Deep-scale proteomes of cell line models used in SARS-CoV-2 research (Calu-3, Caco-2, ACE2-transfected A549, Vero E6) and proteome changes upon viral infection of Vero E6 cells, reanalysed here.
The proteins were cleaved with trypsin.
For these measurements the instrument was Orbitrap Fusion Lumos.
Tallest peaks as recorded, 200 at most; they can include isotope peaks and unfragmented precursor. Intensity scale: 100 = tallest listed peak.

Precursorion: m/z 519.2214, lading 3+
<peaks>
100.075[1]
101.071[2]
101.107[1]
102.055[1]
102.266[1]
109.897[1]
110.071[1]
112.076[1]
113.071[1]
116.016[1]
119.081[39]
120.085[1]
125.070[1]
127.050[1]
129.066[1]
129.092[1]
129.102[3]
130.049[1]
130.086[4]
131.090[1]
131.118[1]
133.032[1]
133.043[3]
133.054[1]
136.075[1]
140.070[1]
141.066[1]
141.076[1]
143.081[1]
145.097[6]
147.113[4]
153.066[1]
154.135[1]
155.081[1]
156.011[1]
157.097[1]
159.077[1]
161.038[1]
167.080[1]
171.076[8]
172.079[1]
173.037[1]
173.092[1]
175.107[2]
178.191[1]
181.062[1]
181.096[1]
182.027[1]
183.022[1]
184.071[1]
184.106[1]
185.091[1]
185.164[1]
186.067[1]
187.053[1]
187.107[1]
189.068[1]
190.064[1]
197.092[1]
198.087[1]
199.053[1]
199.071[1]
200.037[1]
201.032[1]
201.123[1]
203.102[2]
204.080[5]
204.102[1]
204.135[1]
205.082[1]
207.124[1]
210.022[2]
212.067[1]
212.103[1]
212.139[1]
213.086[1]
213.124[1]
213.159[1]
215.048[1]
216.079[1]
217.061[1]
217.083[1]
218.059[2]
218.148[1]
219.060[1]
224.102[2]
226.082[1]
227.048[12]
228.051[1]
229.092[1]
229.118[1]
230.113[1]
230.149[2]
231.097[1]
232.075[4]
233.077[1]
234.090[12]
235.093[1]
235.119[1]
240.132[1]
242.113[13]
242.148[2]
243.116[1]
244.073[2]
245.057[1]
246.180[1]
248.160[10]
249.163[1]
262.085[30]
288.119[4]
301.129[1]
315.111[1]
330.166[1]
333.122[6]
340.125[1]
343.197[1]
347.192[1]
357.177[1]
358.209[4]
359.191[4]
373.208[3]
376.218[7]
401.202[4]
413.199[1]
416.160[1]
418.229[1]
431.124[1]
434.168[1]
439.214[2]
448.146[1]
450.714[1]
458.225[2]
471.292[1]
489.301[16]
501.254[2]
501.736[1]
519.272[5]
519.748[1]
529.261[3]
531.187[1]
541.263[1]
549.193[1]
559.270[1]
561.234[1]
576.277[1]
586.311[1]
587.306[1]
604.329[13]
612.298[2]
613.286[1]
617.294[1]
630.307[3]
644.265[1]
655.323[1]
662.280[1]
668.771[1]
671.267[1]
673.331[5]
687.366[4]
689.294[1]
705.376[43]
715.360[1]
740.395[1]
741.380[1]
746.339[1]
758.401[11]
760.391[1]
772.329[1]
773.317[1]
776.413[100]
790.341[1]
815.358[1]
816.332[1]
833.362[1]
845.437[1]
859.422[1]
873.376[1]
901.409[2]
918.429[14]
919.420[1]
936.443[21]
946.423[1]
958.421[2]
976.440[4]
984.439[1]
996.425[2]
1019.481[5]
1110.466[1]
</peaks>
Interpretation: TTENNYC(cam)PHYEK
ID confidence: 0.90
Cleavages seen: 8 of 11; Residues the ladder does not order: E3-N4, Y10-E11
Fragment ions:
673.331 → y5
147.113 → y1
130.086 → y1-NH3
133.043 → imm C(cam)
129.102 → y1-H2O
439.214 → y3
175.107 → a2
996.425 → y7
203.102 → b2
833.362 → y6
576.277 → y4
136.075 → imm Y
185.091 → b2-H2O
655.323 → y5-H2O
1110.466 → y8
668.771 → y10-NH3^2
816.332 → y6-NH3
102.055 → imm E
131.090 → y1-NH3 13C
110.071 → imm H
101.107 → imm K